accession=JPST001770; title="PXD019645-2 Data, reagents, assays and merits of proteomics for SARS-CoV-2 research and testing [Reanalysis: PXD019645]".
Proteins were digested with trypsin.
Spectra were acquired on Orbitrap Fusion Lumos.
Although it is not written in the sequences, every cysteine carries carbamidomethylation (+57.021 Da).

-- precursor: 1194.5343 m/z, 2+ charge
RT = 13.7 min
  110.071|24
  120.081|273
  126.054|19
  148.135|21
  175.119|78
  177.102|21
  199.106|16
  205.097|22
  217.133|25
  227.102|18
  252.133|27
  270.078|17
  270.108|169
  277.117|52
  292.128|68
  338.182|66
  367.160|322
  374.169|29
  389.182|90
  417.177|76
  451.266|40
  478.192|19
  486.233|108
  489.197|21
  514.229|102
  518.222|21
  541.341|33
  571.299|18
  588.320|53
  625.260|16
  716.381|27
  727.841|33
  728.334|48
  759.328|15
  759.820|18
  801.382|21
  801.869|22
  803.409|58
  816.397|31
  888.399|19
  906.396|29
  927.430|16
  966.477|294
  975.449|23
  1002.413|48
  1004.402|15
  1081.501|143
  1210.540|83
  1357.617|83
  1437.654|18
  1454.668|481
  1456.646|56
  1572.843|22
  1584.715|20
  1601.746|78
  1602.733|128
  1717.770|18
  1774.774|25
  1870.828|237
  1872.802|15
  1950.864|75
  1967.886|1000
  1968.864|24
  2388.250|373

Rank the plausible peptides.
SGFEPPGDFPFEDYSQHIYR [confident, 99%]

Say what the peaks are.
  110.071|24 imm(H)
  120.081|273 imm(F)
  126.054|19 n/a
  148.135|21 n/a
  175.119|78 y1
  177.102|21 internal GF-28
  199.106|16 internal EP-28
  205.097|22 internal GF
  217.133|25 n/a
  227.102|18 internal EP
  252.133|27 internal PPG
  270.078|17 n/a
  270.108|169 internal PGD
  277.117|52 internal FE
  292.128|68 b3
  338.182|66 y2
  367.160|322 internal PPGD
  374.169|29 internal FEP
  389.182|90 n/a
  417.177|76 internal PGDF
  451.266|40 y3
  478.192|19 n/a
  486.233|108 n/a
  489.197|21 internal PFED
  514.229|102 internal PPGDF
  518.222|21 b5
  541.341|33 n/a
  571.299|18 y4-17
  588.320|53 y4
  625.260|16 n/a
  716.381|27 y5
  727.841|33 y11^2+
  728.334|48 n/a
  759.328|15 n/a
  759.820|18 n/a
  801.382|21 y12^2+
  801.869|22 n/a
  803.409|58 y6
  816.397|31 n/a
  888.399|19 n/a
  906.396|29 n/a
  927.430|16 n/a
  966.477|294 y7
  975.449|23 y16-18^2+
  1002.413|48 n/a
  1004.402|15 n/a
  1081.501|143 y8
  1210.540|83 y9
  1357.617|83 y10
  1437.654|18 y11-17
  1454.668|481 y11
  1456.646|56 n/a
  1572.843|22 n/a
  1584.715|20 y12-17
  1601.746|78 y12
  1602.733|128 n/a
  1717.770|18 n/a
  1774.774|25 n/a
  1870.828|237 y15
  1872.802|15 n/a
  1950.864|75 y16-17
  1967.886|1000 y16
  1968.864|24 n/a
  2388.250|373 n/a

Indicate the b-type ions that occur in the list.
b3 and b5.